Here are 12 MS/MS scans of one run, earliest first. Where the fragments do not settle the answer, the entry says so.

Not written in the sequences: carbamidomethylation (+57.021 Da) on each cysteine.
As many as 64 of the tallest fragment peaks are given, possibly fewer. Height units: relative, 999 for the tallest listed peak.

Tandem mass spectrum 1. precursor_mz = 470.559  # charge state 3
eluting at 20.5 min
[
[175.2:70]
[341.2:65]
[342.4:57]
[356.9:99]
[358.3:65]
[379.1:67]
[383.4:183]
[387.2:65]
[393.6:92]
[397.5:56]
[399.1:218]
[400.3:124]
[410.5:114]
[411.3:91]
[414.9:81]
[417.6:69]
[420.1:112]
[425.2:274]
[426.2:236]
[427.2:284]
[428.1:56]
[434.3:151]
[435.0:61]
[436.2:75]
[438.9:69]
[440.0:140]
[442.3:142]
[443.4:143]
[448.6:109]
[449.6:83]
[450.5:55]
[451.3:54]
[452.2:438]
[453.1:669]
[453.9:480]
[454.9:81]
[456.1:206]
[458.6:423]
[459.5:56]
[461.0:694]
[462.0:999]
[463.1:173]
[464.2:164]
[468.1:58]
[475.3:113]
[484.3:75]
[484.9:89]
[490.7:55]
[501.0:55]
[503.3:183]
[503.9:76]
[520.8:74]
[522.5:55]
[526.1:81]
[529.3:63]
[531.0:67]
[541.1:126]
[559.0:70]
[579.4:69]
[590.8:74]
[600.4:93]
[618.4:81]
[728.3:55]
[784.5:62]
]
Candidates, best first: unknown
Measured neutral mass: 1408.655 Da

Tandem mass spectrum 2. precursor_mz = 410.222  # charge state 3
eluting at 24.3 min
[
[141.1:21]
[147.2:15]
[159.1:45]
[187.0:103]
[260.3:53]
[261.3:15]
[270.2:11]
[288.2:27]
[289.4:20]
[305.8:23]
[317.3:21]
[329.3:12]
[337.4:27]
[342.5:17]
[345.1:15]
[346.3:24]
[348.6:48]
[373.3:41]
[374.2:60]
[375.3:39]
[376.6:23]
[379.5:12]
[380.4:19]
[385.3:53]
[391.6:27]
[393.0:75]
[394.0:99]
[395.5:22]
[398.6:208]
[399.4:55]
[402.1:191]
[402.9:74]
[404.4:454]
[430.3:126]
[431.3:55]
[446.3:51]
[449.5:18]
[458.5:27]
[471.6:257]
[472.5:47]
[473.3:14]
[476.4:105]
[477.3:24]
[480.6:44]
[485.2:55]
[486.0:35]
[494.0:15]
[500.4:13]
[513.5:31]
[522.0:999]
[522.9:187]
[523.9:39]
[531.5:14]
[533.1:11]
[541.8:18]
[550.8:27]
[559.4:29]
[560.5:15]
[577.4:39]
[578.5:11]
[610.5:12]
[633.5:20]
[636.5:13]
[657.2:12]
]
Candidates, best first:
* KGGPSAGDVEAIK	0.65
* something else	0.35
Measured neutral mass: 1227.644 Da
Ions assigned: 260.3 -> y2 +IK, 559.4 -> y5 +VEA, 402.1 -> y8 2+ +AGD, 522.0 -> y11 2+ +GPS, 550.8 -> y12 2+ +G, 385.3 -> b9 2+, 476.4 -> b11-H2O 2+, 404.4 -> parent-H2O 3+

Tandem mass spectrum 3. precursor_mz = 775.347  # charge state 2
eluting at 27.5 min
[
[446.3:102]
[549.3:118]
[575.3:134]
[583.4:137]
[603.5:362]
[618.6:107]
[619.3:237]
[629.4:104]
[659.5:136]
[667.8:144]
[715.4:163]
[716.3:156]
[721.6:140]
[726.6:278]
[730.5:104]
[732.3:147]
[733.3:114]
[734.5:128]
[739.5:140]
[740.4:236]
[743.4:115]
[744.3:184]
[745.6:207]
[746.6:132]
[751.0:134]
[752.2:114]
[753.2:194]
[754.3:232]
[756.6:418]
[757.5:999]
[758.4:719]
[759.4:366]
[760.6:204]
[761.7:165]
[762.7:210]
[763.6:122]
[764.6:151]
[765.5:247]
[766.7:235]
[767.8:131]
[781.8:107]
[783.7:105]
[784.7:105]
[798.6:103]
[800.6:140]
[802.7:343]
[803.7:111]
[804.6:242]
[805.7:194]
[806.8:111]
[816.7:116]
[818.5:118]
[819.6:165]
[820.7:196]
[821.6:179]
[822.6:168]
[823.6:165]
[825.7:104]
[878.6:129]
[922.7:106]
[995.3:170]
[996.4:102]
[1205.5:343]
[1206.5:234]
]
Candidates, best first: unassigned
Measured neutral mass: 1548.679 Da

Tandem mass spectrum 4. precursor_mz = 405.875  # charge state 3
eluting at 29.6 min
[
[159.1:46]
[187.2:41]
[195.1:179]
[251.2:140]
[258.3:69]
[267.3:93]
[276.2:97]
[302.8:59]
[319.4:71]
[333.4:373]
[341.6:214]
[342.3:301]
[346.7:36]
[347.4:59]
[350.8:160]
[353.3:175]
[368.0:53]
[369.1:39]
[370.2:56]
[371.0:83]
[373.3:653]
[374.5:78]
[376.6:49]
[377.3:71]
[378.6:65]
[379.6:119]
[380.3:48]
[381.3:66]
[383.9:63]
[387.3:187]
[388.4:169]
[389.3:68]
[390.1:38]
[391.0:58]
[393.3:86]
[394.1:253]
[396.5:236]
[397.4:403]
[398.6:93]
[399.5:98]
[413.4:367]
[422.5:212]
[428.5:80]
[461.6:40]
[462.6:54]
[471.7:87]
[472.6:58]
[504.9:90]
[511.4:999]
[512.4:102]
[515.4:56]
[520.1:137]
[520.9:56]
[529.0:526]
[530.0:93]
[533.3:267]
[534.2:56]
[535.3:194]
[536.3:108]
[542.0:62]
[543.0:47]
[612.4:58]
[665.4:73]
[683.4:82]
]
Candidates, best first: no confident match
Measured neutral mass: 1214.603 Da

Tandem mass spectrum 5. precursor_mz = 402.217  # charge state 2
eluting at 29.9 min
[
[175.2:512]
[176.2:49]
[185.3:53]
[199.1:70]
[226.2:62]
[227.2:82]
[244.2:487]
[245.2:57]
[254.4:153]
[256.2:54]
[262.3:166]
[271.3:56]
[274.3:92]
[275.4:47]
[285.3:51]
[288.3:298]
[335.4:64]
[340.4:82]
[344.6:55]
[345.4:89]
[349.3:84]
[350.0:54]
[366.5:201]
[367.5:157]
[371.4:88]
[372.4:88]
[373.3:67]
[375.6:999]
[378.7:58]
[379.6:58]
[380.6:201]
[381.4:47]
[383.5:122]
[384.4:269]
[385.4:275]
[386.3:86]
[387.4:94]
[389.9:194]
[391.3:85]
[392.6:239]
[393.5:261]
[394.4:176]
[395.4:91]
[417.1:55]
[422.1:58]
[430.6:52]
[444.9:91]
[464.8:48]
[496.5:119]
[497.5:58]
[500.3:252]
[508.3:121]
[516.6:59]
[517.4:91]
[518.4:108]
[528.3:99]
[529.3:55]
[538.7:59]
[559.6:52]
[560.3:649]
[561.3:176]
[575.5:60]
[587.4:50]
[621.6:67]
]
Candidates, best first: unknown
Measured neutral mass: 802.419 Da

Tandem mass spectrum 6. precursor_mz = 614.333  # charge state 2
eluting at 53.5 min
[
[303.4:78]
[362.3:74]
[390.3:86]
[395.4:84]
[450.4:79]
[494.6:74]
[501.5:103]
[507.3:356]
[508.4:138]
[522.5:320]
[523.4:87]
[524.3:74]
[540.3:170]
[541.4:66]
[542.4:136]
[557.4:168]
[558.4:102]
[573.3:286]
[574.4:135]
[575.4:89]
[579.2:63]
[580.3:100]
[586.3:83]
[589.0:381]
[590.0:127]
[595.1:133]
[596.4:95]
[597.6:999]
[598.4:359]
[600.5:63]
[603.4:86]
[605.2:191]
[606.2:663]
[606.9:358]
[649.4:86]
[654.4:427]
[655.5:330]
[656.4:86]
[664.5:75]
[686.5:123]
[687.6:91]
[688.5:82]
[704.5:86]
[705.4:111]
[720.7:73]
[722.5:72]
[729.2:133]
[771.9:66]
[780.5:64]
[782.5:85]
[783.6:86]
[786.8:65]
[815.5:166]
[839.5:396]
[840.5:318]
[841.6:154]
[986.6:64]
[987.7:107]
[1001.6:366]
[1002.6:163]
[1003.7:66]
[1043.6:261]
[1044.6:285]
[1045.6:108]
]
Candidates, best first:
* IISVELPDDAR	0.65
* something else	0.35
Measured neutral mass: 1226.651 Da
Ions assigned: 573.3 -> y5, 686.5 -> y6 +L, 815.5 -> y7 +E, 1001.6 -> y9 +SV, 501.5 -> y9 2+, 542.4 -> b5, 395.4 -> b4-H2O, 606.2 -> parent-NH3 2+, 574.4 -> y5 iso1, 1002.6 -> y9 iso1

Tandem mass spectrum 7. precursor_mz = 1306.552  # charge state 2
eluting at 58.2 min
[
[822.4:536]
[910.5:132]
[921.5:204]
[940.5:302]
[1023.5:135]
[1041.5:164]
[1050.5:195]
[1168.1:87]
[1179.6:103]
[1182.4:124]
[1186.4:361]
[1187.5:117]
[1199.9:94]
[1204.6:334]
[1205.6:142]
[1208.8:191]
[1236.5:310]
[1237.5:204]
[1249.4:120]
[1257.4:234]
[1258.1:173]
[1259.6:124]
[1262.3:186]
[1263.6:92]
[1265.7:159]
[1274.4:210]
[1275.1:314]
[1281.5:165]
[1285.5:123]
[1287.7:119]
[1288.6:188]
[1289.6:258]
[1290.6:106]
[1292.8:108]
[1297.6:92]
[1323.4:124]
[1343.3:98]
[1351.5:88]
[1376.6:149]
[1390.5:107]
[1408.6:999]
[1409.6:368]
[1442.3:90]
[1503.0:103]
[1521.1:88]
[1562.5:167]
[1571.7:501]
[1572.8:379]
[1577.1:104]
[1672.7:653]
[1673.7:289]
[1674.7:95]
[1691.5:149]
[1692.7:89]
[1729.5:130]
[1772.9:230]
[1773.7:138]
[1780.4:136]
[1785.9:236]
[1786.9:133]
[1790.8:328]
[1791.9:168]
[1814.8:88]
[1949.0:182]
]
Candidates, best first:
* VCQEM(+15.99)YLTYGDGEEVGGM(+15.99)WVEK	0.99
Modified residues: oxidation on M5 and oxidation on M18; Calculated monoisotopic mass: 2611.0917 Da; Measured neutral mass: 2611.089 Da; Order not shown by the fragments: C2-M5, G16-K22
Ions assigned: 822.4 -> y7, 921.5 -> y8 +V, 1050.5 -> y9 +E, 1179.6 -> y10 +E, 1236.5 -> y11 +G, 1351.5 -> y12 +D, 1408.6 -> y13 +G, 1571.7 -> y14 +Y, 1672.7 -> y15 +T, 1785.9 -> y16 +L, 1949.0 -> y17 +Y, 1257.4 -> y21 2+, 940.5 -> b7, 1041.5 -> b8 +T, 1204.6 -> b9 +Y, 1376.6 -> b11 +GD, 1562.5 -> b13 +GE, 1790.8 -> b15 +EV, 1023.5 -> b8-H2O, 1186.4 -> b9-H2O, 1772.9 -> b15-H2O, 1297.6 -> parent-H2O 2+, 1205.6 -> b9 iso1, 1237.5 -> y11 iso1, 1409.6 -> y13 iso1, 1572.8 -> y14 iso1, 1786.9 -> y16 iso1, 1791.9 -> b15 iso1

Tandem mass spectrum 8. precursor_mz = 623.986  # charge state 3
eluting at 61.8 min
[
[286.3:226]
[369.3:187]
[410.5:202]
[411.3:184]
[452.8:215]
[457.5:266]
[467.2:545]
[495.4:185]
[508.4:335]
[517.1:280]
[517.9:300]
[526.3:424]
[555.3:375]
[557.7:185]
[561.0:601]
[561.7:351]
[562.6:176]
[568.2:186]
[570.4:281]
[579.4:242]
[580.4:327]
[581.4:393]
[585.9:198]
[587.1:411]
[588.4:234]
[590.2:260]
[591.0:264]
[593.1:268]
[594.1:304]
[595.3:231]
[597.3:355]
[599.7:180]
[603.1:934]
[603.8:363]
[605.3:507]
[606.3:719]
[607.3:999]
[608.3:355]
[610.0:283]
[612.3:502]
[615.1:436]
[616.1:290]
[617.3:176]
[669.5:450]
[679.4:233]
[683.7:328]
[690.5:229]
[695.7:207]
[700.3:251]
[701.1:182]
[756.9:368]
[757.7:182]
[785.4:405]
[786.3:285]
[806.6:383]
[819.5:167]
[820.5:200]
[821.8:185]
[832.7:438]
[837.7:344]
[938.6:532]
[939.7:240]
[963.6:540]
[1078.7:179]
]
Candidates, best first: unknown
Measured neutral mass: 1868.936 Da

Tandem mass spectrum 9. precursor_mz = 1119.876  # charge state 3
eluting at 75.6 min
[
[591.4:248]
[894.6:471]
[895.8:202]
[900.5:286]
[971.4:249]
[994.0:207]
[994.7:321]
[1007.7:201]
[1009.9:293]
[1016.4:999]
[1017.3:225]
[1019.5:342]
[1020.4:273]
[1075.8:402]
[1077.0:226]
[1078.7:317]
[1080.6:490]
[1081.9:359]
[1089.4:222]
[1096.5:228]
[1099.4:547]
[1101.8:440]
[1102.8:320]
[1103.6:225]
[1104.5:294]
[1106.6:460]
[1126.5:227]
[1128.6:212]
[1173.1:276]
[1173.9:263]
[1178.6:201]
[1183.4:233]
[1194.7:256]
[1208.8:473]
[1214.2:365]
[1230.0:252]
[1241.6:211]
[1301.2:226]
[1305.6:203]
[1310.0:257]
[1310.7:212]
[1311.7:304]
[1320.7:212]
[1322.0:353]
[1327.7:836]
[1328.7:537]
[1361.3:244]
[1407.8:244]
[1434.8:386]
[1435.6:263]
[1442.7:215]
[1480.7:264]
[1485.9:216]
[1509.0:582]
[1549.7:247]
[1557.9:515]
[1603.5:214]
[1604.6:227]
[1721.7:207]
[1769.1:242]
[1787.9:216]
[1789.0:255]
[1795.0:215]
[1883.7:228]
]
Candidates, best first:
* GENGFPGQPGIKGDRGFPGEMGPSGPPGPQGPPGK	0.60
* something else	0.40
Measured neutral mass: 3356.606 Da
Ions assigned: 1075.8 -> y12, 900.5 -> y28 3+, 1214.2 -> b25 2+, 1480.7 -> b31 2+, 1549.7 -> b16-H2O, 1077.0 -> y12 iso1

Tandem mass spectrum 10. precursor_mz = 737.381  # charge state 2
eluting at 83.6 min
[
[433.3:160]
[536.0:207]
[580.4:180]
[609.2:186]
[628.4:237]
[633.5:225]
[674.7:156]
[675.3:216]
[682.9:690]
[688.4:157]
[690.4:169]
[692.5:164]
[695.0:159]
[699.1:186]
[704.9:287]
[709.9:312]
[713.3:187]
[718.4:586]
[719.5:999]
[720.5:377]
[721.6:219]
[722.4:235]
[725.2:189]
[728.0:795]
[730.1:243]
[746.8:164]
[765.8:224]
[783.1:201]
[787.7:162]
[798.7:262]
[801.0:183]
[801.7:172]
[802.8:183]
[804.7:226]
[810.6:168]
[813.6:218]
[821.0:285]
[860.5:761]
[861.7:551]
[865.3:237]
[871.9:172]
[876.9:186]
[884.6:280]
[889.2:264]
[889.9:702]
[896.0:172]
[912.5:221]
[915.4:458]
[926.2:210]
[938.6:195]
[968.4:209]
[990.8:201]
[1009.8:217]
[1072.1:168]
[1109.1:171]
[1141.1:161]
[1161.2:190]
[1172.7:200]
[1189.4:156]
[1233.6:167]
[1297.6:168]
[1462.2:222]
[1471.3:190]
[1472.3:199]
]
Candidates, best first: no peptide assigned
Measured neutral mass: 1472.747 Da

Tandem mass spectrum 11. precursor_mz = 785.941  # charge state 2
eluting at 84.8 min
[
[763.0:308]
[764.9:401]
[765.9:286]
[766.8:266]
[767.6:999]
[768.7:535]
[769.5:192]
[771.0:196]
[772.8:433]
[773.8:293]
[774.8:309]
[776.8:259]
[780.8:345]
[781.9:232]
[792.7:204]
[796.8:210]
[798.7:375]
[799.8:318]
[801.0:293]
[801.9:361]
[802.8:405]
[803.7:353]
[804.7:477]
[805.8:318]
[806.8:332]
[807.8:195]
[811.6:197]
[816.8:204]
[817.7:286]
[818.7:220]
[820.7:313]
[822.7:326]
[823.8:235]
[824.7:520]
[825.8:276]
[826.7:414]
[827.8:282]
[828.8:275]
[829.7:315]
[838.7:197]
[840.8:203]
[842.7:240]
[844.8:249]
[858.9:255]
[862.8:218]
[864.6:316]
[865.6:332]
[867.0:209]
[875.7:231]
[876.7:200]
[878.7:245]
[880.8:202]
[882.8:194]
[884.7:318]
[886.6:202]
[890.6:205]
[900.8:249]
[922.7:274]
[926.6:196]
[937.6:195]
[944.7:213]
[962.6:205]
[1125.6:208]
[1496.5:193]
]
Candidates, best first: unidentified
Measured neutral mass: 1569.867 Da

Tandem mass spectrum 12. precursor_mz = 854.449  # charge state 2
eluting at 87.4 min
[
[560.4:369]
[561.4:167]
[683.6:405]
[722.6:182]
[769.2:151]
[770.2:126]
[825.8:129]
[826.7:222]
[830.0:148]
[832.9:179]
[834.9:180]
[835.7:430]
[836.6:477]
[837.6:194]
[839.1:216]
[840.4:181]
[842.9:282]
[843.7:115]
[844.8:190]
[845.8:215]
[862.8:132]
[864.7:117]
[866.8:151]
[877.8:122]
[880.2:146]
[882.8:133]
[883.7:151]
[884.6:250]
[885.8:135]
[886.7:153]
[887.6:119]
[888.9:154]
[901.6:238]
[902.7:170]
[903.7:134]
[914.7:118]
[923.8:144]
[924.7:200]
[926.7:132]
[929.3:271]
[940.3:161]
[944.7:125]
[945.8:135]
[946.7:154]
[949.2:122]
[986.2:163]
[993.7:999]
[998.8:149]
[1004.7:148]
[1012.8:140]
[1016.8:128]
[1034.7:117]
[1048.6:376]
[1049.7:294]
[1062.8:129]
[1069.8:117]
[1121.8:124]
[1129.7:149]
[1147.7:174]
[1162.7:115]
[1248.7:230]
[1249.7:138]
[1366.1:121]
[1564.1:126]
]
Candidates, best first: no reliable match
Measured neutral mass: 1706.883 Da

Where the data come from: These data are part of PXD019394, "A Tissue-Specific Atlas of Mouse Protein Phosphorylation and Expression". The sample was sourced from Mus musculus. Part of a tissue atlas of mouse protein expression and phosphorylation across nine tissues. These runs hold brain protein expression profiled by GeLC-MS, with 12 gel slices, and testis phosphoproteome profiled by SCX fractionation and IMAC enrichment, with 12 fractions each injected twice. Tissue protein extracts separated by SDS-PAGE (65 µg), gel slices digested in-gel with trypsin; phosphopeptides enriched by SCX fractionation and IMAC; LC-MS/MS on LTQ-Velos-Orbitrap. Experimental condition: run type: fraction series; material: brain; extract: whole proteome, in-gel tryptic digest; fraction: 1. Proteins were subjected to digestion with trypsin. Fragmented using CID. Low-resolution MS/MS; allow 0.5 m/z on fragment masses.